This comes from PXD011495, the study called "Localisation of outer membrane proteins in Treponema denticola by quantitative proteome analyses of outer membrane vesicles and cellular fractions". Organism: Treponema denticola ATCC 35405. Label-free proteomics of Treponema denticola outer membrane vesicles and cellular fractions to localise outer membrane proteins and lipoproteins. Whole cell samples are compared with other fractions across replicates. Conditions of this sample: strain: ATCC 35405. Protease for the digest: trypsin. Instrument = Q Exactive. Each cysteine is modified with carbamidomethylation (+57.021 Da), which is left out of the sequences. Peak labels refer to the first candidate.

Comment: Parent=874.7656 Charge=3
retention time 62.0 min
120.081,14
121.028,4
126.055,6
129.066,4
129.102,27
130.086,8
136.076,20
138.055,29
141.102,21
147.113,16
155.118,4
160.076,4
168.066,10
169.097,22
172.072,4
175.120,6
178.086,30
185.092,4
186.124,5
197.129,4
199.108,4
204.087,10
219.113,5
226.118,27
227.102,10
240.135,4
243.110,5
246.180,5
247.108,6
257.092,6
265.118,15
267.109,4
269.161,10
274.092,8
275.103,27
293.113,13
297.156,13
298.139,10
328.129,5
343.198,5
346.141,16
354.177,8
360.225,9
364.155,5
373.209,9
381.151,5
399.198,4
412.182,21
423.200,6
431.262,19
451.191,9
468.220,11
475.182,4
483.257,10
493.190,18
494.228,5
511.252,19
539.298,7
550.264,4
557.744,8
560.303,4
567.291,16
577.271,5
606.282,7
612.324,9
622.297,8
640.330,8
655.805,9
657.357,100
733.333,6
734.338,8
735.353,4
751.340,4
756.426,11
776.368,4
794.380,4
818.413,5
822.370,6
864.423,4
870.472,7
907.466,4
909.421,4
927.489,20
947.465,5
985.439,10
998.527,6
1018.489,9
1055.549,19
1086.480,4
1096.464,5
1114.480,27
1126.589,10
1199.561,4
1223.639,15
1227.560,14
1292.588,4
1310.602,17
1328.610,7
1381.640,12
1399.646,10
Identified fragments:
- 657.357: y6
- 178.086: a1
- 1114.480: b9
- 129.102: y1-H2O
- 275.103: b2-H2O
- 226.118: int. PAG
- 169.097: int. AP
- 141.102: int. AP-CO
- 412.182: int. PEAN
- 927.489: y9
- 136.076: immonium Y
- 1055.549: y11
- 511.252: int. PEANV
- 431.262: y4
- 493.190: b4
- 1310.602: b11-H2O
- 147.113: y1
- 346.141: b3-H2O
- 1223.639: y13
- 265.118: a2
- 1227.560: b10
- 293.113: b2
- 297.156: int. APAG
- 1381.640: b12-H2O
- 468.220: int. PAGAGN
- 756.426: y7
- 1399.646: b12
- 985.439: b8
- 227.102: int. PE
- 1126.589: y12
- 298.139: int. PEA
- 612.324: y13²⁺
- 360.225: y3
- 655.805: b11-H2O²⁺
- 557.744: b9²⁺
- 734.338: b6
- 640.330: y6-NH3
- 130.086: y1-NH3
- 354.177: int. PAGAG
- 1328.610: b11
- 870.472: y8
- 606.282: b5
- 998.527: y10
- 381.151: int. NHE
- 343.198: y3-NH3
- 243.110: int. QN
- 1096.464: b9-H2O
- 364.155: b3
- 246.180: y2
- 560.303: y5
- 129.066: int. AG
- 199.108: int. PE-CO
- 1086.480: a9
- 267.109: int. HE
- 240.135: int. APA
- 197.129: int. VP
- 172.072: int. GN
- 475.182: b4-H2O
Top hit: (ac)-YSAELQNHEITAPAGAGNVPEANVK (0.85); alternatively other (0.15)
Modifications: acetylation on the N-terminus
Chemical formula: C113H176N32O40
Theoretical neutral mass: 2621.2722 Da
Error: +1.1 ppm
Explained intensity: 73%
Backbone bonds with an ion: 22 of 24
From protein: Glycine reductase complex protein GrdC (grdC, Q73R51)
Residues: 368-392
Residues the ladder does not order: Y1-S2, N7-H8